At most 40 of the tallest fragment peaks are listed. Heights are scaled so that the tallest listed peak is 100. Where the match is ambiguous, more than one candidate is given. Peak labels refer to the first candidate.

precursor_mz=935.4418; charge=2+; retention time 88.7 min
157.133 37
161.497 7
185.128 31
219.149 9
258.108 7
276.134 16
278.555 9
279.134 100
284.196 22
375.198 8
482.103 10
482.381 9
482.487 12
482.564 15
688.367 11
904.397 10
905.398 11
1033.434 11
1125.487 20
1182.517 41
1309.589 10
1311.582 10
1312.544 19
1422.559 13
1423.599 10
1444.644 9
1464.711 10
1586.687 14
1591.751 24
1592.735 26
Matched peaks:
279.134,y2
1125.487,y10
1182.517,y11
1586.687,y14
185.128,b2
284.196,b3
688.367,b6
1591.751,b15
157.133,a2
258.108,QE internal
276.134,FQ internal
First choice: AIVFQEGPGSHPDQQPY
Posterior probability: 0.90
Other possibilities: none found
Molecular formula: C84H120N22O27
Monoisotopic mass: 1868.8693 Da
Intensity explained: 59%
Bonds covered: 5 of 16
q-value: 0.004
Observed mass: 1868.869 Da
Peptide ends: one end was not made by the enzyme

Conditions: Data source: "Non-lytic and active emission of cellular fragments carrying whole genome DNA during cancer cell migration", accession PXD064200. The sample analysed here came from Mus musculus. The study characterises large non-lytic cellular fragments, termed motile vesicles (MoVes), released by migrating cancer cells, and asks whether they carry genomic DNA and distinct proteins. Vesicle proteins isolated from the conditioned medium of mouse 4T1 breast cancer cells were profiled by LC-MS/MS. Only one run is deposited here, so no comparisons are supported. EV proteins from 200 ml conditioned medium; 20 µg in-gel stacking, DTT reduction, alkylation, trypsin; C18 nanoLC 3 h gradient; Orbitrap Fusion DDA, MS1 120k, HCD 15k, top speed. The digestion used trypsin. Instrument for these spectra: Orbitrap Fusion.